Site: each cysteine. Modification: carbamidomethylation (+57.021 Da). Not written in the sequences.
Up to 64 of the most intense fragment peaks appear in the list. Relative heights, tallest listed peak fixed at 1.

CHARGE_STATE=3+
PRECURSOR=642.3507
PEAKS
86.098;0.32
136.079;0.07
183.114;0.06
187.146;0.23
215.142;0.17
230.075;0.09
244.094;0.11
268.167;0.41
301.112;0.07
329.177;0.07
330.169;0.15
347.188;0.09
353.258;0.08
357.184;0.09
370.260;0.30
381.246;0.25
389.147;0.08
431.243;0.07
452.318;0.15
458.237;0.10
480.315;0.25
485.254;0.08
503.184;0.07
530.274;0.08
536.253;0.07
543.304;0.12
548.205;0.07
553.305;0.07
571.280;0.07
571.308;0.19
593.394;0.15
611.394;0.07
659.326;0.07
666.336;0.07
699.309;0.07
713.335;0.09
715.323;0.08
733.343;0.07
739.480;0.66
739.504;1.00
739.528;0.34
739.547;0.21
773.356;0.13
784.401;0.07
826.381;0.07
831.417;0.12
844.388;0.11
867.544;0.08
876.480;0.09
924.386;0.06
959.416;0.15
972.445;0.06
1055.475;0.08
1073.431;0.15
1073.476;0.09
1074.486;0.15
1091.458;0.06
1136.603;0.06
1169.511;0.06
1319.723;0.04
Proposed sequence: TLDQISDADNIPGLLVLK [fairly high]
Modified residues: none | Formula: C85H145N21O29 | Calculated mass: 1924.0517 Da | Mass error: -11.1 ppm | From protein: Superkiller complex protein 3 (SKIC3, Q6PGP7) | Residues: 375-392 | Stretches of unproven order: T1-L2, Q4-I5, S6-D7, P12-K18
Peaks accounted for: 86.10: imm. L/I; 187.15: a2+; 215.14: b2+; 268.17: internal IPG; 301.11: internal ADN; 330.17: b3+; 370.26: y7++; 480.32: internal PGLLV; 553.31: b5-H2O+; 571.31: b5+; 739.50: y7+; 773.36: b7+; 826.38: b8-H2O+; 844.39: b8+; 959.42: b9+; 1055.48: b10-H2O+; 1073.48: b10+; 1169.51: b11-NH3+

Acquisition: The sample was taken from Homo sapiens. Conditions of this sample: strain: 201B7 induced pluripotent stem cell line (passage 32); material: cell lysate tryptic digest. Enzyme used for proteolysis: trypsin. The mass spectrometer used for acquisition was TripleTOF 5600.